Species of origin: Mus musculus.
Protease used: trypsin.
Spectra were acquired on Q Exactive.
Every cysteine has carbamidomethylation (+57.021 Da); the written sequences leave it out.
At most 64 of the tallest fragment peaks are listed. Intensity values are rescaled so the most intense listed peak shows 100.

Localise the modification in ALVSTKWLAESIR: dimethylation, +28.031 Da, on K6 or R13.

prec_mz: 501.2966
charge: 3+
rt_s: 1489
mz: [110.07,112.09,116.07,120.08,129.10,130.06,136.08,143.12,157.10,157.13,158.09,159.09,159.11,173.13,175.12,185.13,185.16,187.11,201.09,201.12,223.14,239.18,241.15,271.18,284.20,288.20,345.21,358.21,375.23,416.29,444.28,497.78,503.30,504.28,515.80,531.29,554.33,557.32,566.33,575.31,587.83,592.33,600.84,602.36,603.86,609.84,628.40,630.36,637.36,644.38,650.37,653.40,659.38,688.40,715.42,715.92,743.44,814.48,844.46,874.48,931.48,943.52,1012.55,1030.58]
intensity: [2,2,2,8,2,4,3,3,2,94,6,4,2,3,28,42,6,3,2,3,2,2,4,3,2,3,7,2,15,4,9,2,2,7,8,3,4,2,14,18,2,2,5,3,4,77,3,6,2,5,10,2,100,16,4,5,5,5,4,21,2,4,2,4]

Site = K6; peptide = ALVSTK[Dimethyl]WLAESIR. Ion(s) y1 at 175.12, y5 at 575.31 and y7 at 874.48: match for K6, no match for R13.

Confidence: 0.90
Explained peaks:
R-NH3 immonium	112.09
a2	157.13
y1-NH3	158.09
W immonium	159.09
internal VS-CO	159.11
internal SI-CO	173.13
y1	175.12
b2	185.13
internal VS	187.11
internal AE	201.09
internal SI	201.12
y2-NH3	271.18
b3	284.20
y2	288.20
internal STK[Dimethyl]	345.21
y3-NH3	358.21
y3	375.23
internal VSTK[Dimethyl]	444.28
y4	504.28
y8++	515.80
internal STK[Dimethyl]W	531.29
y9-H2O++	557.32
y9++	566.33
y5	575.31
y10-H2O++	600.84
y10++	609.84
b6	628.40
y11-H2O++	650.37
y11++	659.38
y6	688.40
y12++	715.92
b7	814.48
y7	874.48